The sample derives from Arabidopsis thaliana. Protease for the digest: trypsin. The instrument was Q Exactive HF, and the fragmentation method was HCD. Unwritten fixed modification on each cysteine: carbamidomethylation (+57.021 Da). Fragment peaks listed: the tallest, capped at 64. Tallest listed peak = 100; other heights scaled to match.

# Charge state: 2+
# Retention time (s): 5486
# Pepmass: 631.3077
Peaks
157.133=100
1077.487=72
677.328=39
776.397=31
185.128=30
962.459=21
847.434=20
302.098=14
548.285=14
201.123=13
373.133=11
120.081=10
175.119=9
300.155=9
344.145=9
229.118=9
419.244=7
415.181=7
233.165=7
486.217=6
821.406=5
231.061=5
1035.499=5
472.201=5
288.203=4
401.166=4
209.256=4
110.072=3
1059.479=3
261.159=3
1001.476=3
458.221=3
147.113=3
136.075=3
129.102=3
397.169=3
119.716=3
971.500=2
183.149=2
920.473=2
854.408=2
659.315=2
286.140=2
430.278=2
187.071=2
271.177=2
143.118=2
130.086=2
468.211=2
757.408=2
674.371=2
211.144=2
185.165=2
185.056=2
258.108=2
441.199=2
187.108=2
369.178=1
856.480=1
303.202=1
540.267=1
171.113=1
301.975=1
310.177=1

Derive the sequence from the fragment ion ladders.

The precursor appears at m/z 631.3077 with charge 2+; its neutral mass is 1260.601 Da.

In the y series, reading runs from the C-terminus and begins at water plus a proton (19.018):
y1 175.119: +156.101 = R
y2 288.203: +113.084 = L/I
y3 419.244: +131.041 = M
y4 548.285: +129.041 = E
y5 677.328: +129.043 = E
y6 776.397: +99.069 = V
y7 847.434: +71.037 = A
y8 962.459: +115.025 = D
y9 1077.487: +115.028 = D
Last y ion to whole peptide (MH+): 184.12 = a gap, perhaps A + L/I

b series from the N-terminal end, starting value H+ (1.007):
b2 185.128: +184.121 = a gap, perhaps A + L/I
b3 300.155: +115.027 = D
b4 415.181: +115.026 = D
b5 486.217: +71.036 = A

That gives [184.121 Da]DDAVEEMLR; these steps do not settle the rest. I and L are not distinguished.

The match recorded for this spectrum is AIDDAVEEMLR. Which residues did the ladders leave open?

AI accounts for the 184.121 gap (calc. 184.121).
Total: 1260.602 Da calculated, 1260.601 Da from the precursor.

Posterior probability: 0.99
Matched peaks:
- 143.118: internal AV-28
- 157.133: a2
- 171.113: internal AV
- 175.119: y1
- 185.128: b2
- 187.071: internal DA
- 201.123: internal ID-28
- 229.118: internal ID
- 231.061: internal DD
- 271.177: y2-17
- 286.140: internal DAV
- 288.203: y2
- 300.155: b3
- 302.098: internal DDA
- 344.145: internal IDD
- 397.169: b4-18
- 401.166: internal DDAV
- 415.181: b4
- 419.244: y3
- 458.221: a5
- 468.211: b5-18
- 486.217: b5
- 548.285: y4
- 659.315: y5-18
- 677.328: y5
- 776.397: y6
- 847.434: y7
- 962.459: y8
- 1059.479: y9-18
- 1077.487: y9